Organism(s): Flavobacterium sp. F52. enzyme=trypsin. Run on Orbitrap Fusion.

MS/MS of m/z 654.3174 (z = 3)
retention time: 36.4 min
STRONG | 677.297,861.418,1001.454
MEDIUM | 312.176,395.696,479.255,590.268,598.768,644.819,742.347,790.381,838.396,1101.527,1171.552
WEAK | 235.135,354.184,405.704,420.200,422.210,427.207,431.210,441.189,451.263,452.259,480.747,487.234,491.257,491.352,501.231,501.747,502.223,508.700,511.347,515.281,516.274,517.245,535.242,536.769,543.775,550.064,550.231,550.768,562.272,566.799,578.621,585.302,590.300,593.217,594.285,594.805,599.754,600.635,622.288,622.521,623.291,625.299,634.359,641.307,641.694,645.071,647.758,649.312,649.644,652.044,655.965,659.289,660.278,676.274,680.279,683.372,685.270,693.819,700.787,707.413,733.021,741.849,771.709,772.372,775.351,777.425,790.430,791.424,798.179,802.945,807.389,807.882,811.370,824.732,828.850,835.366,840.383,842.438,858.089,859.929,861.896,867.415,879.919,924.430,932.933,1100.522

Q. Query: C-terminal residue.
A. R, that is, arginine.

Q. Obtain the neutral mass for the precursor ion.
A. Subtract 1.00728 from the m/z and multiply the result by 3: 1959.930 Da.

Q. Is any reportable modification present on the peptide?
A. No, there is none to report.

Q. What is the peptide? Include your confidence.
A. VEIHPMMYVALSYDHR
Match probability: 99%

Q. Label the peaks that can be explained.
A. 312.176 y2; 354.184 b6²⁺; 395.696 y6²⁺; 422.210 y7-H2O²⁺; 427.207 y3; 431.210 y7²⁺; 451.263 a4; 479.255 b4; 480.747 y8²⁺; 501.231 b8²⁺; 550.768 b9²⁺; 562.272 y9²⁺; 590.268 y4; 659.289 y5-H2O; 660.278 y5-NH3; 677.297 y5; 741.849 y12²⁺; 772.372 y6-H2O; 790.381 y6; 838.396 b7; 861.418 y7; 1001.454 b8; 1100.522 b9; 1171.552 b10

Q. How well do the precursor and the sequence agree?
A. Referenced to the computed m/z of 654.3185, the error is -1.6 ppm.

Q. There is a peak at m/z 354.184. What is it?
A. The annotation at m/z 354.184 is b6²⁺, which stands for the first 6 residues (VEIHPM), charge 2+.

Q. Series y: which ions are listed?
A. y2, y3, y4, y5, y6, y7, y8, y9 and y12.

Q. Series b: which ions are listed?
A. b4, b6, b7, b8, b9 and b10.